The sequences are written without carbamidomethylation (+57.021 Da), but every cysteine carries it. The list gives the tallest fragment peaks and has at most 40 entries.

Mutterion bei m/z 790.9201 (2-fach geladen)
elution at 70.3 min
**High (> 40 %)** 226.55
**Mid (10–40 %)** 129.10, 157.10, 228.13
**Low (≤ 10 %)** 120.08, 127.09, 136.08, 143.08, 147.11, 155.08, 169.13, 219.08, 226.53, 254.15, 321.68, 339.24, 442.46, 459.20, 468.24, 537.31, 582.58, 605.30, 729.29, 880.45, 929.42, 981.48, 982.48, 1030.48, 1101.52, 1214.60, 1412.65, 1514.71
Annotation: 147.11 = y1 +K; 1030.48 = y10; 1101.52 = y11 +A; 1214.60 = y12 +L; 155.08 = b2 +GP; 254.15 = b3 +V; 129.10 = y1-H2O; 127.09 = a2; 120.08 = imm(F); 136.08 = imm(Y)
What it could be:
  GPVILATGGYAADFTK (confidence 0.90)
Modifications: none
Chemical formula: C73H113N17O22
Error: +0.7 ppm
Share of listed intensity explained: 25%
Cleavages seen: 6 of 15
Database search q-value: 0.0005
From protein: fumarate reductase (NADH) (FOMPIDRAFT_1025451, S8FCR1)
Residues: 185-200
Measured neutral mass: 1579.826 Da

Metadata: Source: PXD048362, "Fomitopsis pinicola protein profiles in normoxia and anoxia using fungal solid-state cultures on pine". The sample derives from Fomitopsis pinicola. Protein digestion was performed with trypsin. Mass spectrometer: Orbitrap Exploris 480.